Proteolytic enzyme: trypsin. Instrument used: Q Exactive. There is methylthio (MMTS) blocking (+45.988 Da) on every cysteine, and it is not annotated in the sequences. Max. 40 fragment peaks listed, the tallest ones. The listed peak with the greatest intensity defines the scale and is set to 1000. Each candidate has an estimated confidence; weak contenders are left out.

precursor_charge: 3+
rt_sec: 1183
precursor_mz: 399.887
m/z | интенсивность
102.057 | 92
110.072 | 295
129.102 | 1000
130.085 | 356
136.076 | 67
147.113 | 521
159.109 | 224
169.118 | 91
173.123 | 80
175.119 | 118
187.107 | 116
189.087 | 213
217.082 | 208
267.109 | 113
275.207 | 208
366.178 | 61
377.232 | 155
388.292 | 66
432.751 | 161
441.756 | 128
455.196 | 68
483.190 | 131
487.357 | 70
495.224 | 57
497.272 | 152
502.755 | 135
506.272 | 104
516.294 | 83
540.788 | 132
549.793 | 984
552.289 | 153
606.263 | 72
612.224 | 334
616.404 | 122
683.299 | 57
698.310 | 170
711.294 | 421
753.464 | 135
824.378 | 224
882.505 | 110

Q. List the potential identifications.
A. VSEEHEVIKK (prob. 99%)

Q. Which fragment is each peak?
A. imm(H) (110.07), y1-H2O (129.10), y1-NH3 (130.09), y1 (147.11), b2 (187.11), int(SE-CO) (189.09), int(SE) (217.08), int(EH) (267.11), y2 (275.21), int(HEV) (366.18), y6^2 (377.23), y3 (388.29), y7-H2O^2 (432.75), y7^2 (441.76), y4 (487.36), y8-H2O^2 (497.27), y8^2 (506.27), y9-H2O^2 (540.79), y9^2 (549.79), y5 (616.40), a6 (683.30), b6 (711.29), y6 (753.46), y7 (882.51)

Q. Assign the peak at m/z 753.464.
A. The m/z 753.464 peak is y6, meaning the last 6 residues (HEVIKK), charge 1+.